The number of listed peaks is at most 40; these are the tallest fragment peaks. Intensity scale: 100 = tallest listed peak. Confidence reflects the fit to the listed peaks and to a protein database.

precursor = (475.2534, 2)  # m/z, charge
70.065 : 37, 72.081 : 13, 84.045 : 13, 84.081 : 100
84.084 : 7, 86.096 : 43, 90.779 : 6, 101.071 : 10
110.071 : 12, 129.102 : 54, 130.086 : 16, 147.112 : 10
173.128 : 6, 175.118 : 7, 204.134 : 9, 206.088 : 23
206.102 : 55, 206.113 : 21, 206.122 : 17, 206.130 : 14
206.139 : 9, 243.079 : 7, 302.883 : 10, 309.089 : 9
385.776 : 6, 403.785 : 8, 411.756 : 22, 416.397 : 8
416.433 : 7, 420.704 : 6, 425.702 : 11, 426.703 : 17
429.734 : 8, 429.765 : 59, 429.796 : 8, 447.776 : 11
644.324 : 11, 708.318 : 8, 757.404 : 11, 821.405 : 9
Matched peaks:
| m/z | ion |
|---|---|
| 84.081 | immonium K-NH3 |
| 129.102 | y1-H2O |
| 86.096 | immonium L/I |
| 130.086 | y1-NH3 |
| 84.045 | immonium E-H2O |
| 644.324 | y6-CH4SO |
| 757.404 | y7-CH4SO |
| 147.112 | y1 |
| 204.134 | y2 |
| 821.405 | y7 |
| 708.318 | y6 |
Potential peptides:
* KLDEM[+15.9949]LGK (90%)
Mods: oxidation on M5
Elemental formula: C40H72N10O14S
Calculated monoisotopic mass: 948.4950 Da
Matched intensity: 40%
Cleavages seen: 4 of 7
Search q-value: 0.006
Species: Mus musculus
Measured neutral mass: 948.492 Da

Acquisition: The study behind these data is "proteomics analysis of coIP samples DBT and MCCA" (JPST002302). The sample is from Mus musculus. Conditions of this sample: treatment: anti-DBT antibody pull-down. Proteolytic enzyme: trypsin. Note that the data were acquired on Q Exactive with HCD fragmentation.